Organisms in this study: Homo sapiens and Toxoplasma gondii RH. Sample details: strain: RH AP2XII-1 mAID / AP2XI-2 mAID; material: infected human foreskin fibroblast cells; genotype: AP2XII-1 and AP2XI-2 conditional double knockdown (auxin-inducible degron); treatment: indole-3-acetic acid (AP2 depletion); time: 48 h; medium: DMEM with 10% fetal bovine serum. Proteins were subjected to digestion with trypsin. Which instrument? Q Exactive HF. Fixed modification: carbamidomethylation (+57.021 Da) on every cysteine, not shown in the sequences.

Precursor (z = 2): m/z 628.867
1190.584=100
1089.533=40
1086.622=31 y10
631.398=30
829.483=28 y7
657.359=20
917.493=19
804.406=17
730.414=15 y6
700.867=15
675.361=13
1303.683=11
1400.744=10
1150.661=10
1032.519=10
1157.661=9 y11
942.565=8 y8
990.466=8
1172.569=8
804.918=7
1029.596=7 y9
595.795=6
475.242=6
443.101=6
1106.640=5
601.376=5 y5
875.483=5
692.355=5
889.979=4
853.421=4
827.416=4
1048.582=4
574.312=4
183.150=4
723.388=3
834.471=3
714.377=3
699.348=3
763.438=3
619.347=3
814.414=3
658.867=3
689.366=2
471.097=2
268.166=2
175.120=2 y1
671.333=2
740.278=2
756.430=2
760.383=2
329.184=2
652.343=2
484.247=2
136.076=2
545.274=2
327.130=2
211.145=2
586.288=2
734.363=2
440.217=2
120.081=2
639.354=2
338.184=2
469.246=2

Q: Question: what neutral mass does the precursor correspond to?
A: It is 1255.719 Da, since (m/z − 1.00728) × 2 gives that value.

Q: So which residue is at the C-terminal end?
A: Residue: arginine (R).

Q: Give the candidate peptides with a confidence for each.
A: VAGSIVEAEILR
Posterior probability: 99%
Probably mixed in: ATISNPITGDLETVHYR (3+), giving y2 at 338.184 | y3 at 475.242 | y4 at 574.312 | y5 at 675.361 | y6 at 804.406 | y7 at 917.493 | y8 at 1032.519 | y9 at 1089.533 | y10 at 1190.584